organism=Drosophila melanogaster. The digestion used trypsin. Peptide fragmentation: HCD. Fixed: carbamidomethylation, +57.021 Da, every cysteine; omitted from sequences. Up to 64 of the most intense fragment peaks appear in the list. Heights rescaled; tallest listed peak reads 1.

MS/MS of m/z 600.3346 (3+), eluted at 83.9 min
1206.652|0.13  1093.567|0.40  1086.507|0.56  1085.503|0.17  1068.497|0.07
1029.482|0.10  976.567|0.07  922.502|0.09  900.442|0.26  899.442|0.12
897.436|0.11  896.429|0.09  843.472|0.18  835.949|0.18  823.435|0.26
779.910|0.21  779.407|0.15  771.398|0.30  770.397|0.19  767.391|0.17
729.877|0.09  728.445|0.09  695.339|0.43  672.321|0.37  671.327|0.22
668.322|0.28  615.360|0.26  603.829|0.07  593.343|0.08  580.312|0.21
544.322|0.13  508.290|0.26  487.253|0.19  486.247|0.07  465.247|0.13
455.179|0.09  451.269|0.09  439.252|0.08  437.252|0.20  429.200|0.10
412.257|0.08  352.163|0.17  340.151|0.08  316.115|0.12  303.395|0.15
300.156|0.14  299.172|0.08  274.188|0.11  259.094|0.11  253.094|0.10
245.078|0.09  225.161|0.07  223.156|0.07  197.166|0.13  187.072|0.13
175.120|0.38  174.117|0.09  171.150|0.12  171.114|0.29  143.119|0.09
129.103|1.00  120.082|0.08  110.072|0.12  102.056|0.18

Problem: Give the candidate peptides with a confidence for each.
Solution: KLVDHIGNVKDELYR
Posterior probability: 0.99
Next best: none in contention

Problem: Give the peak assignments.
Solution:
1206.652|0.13 [y10]  1093.567|0.40 [y9]  1086.507|0.56 [?]  1085.503|0.17 [?]  1068.497|0.07 [?]
1029.482|0.10 [?]  976.567|0.07 [b9]  922.502|0.09 [y7]  900.442|0.26 [?]  899.442|0.12 [?]
897.436|0.11 [?]  896.429|0.09 [?]  843.472|0.18 [?]  835.949|0.18 [y14²⁺]  823.435|0.26 [y6]
779.910|0.21 [y13²⁺ 13C]  779.407|0.15 [y13²⁺]  771.398|0.30 [?]  770.397|0.19 [y13-H2O²⁺]  767.391|0.17 [?]
729.877|0.09 [y12²⁺]  728.445|0.09 [?]  695.339|0.43 [y5]  672.321|0.37 [?]  671.327|0.22 [?]
668.322|0.28 [?]  615.360|0.26 [?]  603.829|0.07 [y10²⁺]  593.343|0.08 [b5]  580.312|0.21 [y4]
544.322|0.13 [b10-NH3²⁺]  508.290|0.26 [?]  487.253|0.19 [?]  486.247|0.07 [?]  465.247|0.13 [int(LVDH)]
455.179|0.09 [?]  451.269|0.09 [y3]  439.252|0.08 [b8²⁺]  437.252|0.20 [?]  429.200|0.10 [?]
412.257|0.08 [?]  352.163|0.17 [int(VDH)]  340.151|0.08 [?]  316.115|0.12 [?]  303.395|0.15 [?]
300.156|0.14 [?]  299.172|0.08 [?]  274.188|0.11 [?]  259.094|0.11 [?]  253.094|0.10 [?]
245.078|0.09 [?]  225.161|0.07 [b2-NH3]  223.156|0.07 [?]  197.166|0.13 [?]  187.072|0.13 [?]
175.120|0.38 [y1]  174.117|0.09 [?]  171.150|0.12 [?]  171.114|0.29 [?]  143.119|0.09 [?]
129.103|1.00 [?]  120.082|0.08 [?]  110.072|0.12 [imm(H)]  102.056|0.18 [imm(E)]

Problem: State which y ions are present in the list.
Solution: y1, y3, y4, y5, y6, y7, y9, y10, y12, y13 and y14.

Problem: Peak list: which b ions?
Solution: b5, b8 and b9.

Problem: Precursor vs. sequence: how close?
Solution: We calculate m/z 600.3319, so the error is +4.6 ppm.